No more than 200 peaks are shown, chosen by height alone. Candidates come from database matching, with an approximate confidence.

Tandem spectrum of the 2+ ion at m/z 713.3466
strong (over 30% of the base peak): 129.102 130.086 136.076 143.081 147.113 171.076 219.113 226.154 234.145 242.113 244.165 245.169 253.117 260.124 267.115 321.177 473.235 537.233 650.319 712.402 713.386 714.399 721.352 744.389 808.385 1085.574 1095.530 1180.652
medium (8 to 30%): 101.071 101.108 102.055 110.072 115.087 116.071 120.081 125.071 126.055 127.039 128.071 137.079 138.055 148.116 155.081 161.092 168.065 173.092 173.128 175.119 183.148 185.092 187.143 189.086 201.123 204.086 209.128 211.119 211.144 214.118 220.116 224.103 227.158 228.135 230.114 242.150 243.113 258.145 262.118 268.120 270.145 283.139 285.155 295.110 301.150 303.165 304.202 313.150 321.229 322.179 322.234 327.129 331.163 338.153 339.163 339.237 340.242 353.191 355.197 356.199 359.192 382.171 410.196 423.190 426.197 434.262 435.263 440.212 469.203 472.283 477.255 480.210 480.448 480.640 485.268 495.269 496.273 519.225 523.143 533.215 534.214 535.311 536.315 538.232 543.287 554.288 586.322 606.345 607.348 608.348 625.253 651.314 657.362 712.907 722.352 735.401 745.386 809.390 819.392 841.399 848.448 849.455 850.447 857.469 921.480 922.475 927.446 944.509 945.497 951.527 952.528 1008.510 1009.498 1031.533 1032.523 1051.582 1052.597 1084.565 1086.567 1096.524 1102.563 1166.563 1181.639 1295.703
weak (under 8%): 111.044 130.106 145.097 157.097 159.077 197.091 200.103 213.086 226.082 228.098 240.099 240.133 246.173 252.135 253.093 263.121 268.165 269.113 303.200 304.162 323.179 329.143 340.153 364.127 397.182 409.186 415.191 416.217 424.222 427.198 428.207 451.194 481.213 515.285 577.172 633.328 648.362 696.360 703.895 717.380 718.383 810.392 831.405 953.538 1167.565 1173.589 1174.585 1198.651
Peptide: STAASSLSAIGGM[Oxidation]EK
Certainty: 0.99
Modifications: oxidation on M13
Elemental formula: C57H100N16O24S
Explained intensity: 32%
Backbone bonds with an ion: 12 of 14
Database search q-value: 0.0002
Protein: Integrator complex subunit 12 (IntS12, Q9VBB3)
Precursor neutral mass: 1424.679 Da
Ion assignments: 101.108 (K immonium), 102.055 (E immonium), 129.102 (y1-H2O), 130.086 (y1-NH3), 130.106 (y1-H2O iso1), 147.113 (y1), 148.116 (y1 iso1), 161.092 (a2), 171.076 (b2-H2O), 189.086 (b2), 228.135 (internal IGG), 230.114 (internal AAS), 242.113 (b3-H2O), 242.150 (internal AIG), 258.145 (y2-H2O), 260.124 (b3), 303.165 (a4), 313.150 (b4-H2O), 331.163 (b4), 359.192 (y3-CH4SO), 423.190 (y3), 473.235 (y5-CH4SO), 480.210 (y4), 481.213 (y4 iso1), 519.225 (y5-H2O), 537.233 (y5), 538.232 (y5 iso1), 586.322 (y6-CH4SO), 650.319 (y6), 721.352 (y7), 722.352 (y7 iso1), 744.389 (y8-CH4SO), 745.386 (y8-CH4SO iso1), 808.385 (y8), 809.390 (y8 iso1), 810.392 (y8 iso2), 857.469 (y9-CH4SO), 921.480 (y9), 944.509 (y10-CH4SO), 1008.510 (y10), 1031.533 (y11-CH4SO), 1095.530 (y11), 1096.524 (y11 iso1), 1166.563 (y12), 1167.565 (y12 iso1)

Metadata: Derived from Drosophila melanogaster. The enzyme used for digestion was trypsin. These are HCD spectra acquired on Q Exactive.